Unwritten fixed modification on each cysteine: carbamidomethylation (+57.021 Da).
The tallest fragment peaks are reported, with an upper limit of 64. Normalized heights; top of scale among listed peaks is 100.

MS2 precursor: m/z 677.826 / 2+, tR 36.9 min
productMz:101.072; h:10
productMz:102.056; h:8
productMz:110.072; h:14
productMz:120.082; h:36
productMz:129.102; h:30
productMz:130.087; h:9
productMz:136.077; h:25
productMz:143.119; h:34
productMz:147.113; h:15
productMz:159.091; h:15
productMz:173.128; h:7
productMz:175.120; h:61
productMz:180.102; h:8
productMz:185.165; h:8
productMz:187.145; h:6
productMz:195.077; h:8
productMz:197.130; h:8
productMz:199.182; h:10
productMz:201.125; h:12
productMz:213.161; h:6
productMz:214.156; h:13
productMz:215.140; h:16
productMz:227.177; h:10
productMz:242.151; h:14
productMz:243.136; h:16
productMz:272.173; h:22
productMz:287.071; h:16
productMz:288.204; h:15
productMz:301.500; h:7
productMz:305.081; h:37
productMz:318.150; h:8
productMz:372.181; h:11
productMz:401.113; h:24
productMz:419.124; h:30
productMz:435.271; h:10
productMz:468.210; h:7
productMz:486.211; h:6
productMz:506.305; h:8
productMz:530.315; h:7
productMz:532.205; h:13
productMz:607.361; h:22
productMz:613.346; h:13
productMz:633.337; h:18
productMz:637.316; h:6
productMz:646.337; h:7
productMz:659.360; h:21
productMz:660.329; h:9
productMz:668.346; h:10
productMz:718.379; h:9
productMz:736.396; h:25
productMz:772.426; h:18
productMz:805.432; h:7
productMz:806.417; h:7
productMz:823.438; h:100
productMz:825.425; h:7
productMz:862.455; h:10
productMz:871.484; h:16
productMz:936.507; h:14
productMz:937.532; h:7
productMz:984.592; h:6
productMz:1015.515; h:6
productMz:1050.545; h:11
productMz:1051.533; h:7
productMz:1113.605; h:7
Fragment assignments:
| m/z | ion |
|---|---|
| 175.12 | y1+ |
| 288.20 | y2+ |
| 435.27 | y3+ |
| 506.31 | y4+ |
| 607.36 | y5+ |
| 736.40 | y6+ |
| 823.44 | y7+ |
| 936.51 | y8+ |
| 1050.55 | y9+ |
| 305.08 | b2+ |
| 419.12 | b3+ |
| 532.21 | b4+ |
| 718.38 | y6-H2O+ |
| 805.43 | y7-H2O+ |
| 806.42 | y7-NH3+ |
| 287.07 | b2-H2O+ |
| 401.11 | b3-H2O+ |
| 468.21 | b4-CH4SO+ |
| 173.13 | int(LS-CO) |
| 201.13 | int(LS) |
| 102.06 | Imm-E |
| 120.08 | Imm-F |
Proposed peptide: [Formyl]-EM[Oxidation]NLSETAFIR
Reliability: 0.90
Modifications: formylation on the N-terminus and oxidation on M2
Formula: C57H91N15O21S
Calculated mass: 1353.6235 Da
Organism: Homo sapiens

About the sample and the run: Sample origin: Homo sapiens. Recorded for this sample: material: kidney biopsy, formalin-fixed paraffin-embedded; clinical group: focal segmental glomerulosclerosis (children). The sample was digested using trypsin. For these measurements the instrument was Q Exactive HF and fragmentation was done by HCD.